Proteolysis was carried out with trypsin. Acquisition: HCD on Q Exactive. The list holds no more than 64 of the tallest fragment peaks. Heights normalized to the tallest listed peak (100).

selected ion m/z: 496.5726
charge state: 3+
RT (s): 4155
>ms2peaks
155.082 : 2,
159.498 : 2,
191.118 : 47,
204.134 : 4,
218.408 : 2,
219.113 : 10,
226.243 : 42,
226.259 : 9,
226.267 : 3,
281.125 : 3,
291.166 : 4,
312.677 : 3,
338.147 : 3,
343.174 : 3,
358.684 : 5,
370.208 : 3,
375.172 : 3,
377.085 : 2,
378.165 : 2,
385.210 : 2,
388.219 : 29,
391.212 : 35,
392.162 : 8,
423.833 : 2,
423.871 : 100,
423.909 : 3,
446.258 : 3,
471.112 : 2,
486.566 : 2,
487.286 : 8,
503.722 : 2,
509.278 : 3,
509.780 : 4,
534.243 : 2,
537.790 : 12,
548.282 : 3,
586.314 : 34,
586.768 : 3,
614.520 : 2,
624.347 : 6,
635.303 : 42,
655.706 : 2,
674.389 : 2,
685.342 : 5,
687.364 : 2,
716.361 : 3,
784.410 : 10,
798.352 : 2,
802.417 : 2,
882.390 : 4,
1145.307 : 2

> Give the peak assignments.
m/z 423.871: y13+++
m/z 191.118: a2+
m/z 635.303: y13++
m/z 586.314: y13-H3PO4++
m/z 388.219: y4+
m/z 537.790: y12-H3PO4++
m/z 219.113: b2+
m/z 487.286: y5+
m/z 624.347: y6+
m/z 291.166: y3+
m/z 204.134: y2+
m/z 509.780: y11-H3PO4++ isotope
m/z 509.278: y11-H3PO4++
m/z 370.208: y4-H2O+
m/z 446.258: y9++
m/z 312.677: y6++
m/z 155.082: internal PG

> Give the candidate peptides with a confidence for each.
AFPGGS[Phospho]GPIHVPSGK
Certainty: secure